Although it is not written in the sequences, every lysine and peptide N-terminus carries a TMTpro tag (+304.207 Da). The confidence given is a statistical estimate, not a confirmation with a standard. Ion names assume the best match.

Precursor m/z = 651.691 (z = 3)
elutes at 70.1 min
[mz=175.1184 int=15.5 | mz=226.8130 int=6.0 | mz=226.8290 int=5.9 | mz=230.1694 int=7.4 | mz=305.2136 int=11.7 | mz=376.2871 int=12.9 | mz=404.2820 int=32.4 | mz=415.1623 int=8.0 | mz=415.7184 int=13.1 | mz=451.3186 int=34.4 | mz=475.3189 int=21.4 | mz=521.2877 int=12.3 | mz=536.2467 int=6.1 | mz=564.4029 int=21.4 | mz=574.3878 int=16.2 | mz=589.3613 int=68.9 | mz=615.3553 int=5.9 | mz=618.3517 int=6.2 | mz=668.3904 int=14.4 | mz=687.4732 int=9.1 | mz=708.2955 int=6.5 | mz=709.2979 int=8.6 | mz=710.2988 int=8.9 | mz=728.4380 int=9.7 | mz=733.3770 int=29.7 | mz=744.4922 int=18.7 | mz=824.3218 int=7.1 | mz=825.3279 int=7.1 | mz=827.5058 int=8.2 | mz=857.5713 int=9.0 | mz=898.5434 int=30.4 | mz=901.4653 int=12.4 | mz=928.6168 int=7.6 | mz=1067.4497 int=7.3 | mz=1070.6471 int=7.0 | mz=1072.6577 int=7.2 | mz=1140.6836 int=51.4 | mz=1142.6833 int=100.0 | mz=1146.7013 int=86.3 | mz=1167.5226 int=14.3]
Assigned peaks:
451.32,y1
564.40,y2
618.35,b3
733.38,b4
901.47,b6
305.21,cleaved tag
Proposed peptides:
#1 QGQDPAMDELLK | 90%
Modifications: only the fixed ones; Elemental formula: C72[13C]14H143N17[15N]4O27S; Bond coverage: 5 of 11; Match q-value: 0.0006; Protein: chorismate mutase (Bd0925, Q6MPD2); Location: 63-74; Species: Bdellovibrio bacteriovorus

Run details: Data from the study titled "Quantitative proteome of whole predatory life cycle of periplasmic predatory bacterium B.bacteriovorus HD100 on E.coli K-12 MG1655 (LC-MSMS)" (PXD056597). This one is from Bdellovibrio bacteriovorus HD100. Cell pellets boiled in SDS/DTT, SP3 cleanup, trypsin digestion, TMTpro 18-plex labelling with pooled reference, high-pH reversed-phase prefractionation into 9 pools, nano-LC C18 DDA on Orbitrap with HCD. Sample details: strain: HD100 and K-12 MG1655; material: cell pellet; genotype: wild type; medium: Ca/HEPES buffer. Proteins were digested with trypsin. The experiment used Orbitrap Fusion Lumos as its mass spectrometer.